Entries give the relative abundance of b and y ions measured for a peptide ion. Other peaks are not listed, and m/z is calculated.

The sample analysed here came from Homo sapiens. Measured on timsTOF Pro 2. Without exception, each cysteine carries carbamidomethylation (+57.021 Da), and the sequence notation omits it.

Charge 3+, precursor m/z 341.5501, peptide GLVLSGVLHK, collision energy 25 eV
270.181 / 1.00 "b3"
483.311 / 0.08 "y9++"
640.378 / 0.66 "y6"
753.462 / 0.88 "y7"
852.530 / 0.43 "y8"

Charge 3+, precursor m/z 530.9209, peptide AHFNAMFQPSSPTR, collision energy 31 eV
230.629 / 0.02 "y4++"
322.672 / 0.31 "y6++"
356.172 / 0.21 "b3"
373.219 / 0.28 "y3"
460.251 / 0.36 "y4"
470.215 / 0.14 "b4"
541.252 / 0.03 "b5"
547.283 / 0.33 "y5"
644.336 / 1.00 "y6"
672.292 / 0.29 "b6"
772.395 / 0.16 "y7"
819.361 / 0.14 "b7"
919.463 / 0.12 "y8"
947.419 / 0.09 "b8"

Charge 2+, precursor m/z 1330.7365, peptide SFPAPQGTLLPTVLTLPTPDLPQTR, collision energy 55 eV
501.278 / 0.64 "y4"
614.362 / 0.73 "y5"
685.330 / 0.87 "b7"
826.442 / 0.81 "y7"
899.462 / 1.00 "b9"
1012.546 / 0.88 "b10"
1024.542 / 0.40 "y9"
1137.626 / 0.36 "y10"

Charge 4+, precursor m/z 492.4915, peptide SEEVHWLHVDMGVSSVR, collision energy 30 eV
448.251 / 1.00 "y4"
547.320 / 0.17 "y5"
582.252 / 0.50 "b5"
604.341 / 0.36 "y6"
616.788 / 0.93 "b10++"
682.309 / 0.32 "b11++"
710.819 / 0.85 "b12++"
768.331 / 0.42 "b6"

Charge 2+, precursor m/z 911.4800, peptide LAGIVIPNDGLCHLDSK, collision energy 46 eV
242.150 / 0.66 "b3"
349.172 / 0.66 "y3"
355.234 / 0.72 "b4"
454.302 / 1.00 "b5"
462.256 / 0.35 "y4"
567.386 / 0.27 "b6"
599.315 / 0.46 "y5"
664.439 / 0.06 "b7"
759.345 / 0.43 "y6"
778.482 / 0.32 "b8"
872.429 / 0.26 "y7"
893.509 / 0.35 "b9"
929.451 / 0.37 "y8"
1044.478 / 0.30 "y9"
1158.521 / 0.34 "y10"
1255.574 / 0.43 "y11"
1368.658 / 0.37 "y12"
1467.726 / 0.46 "y13"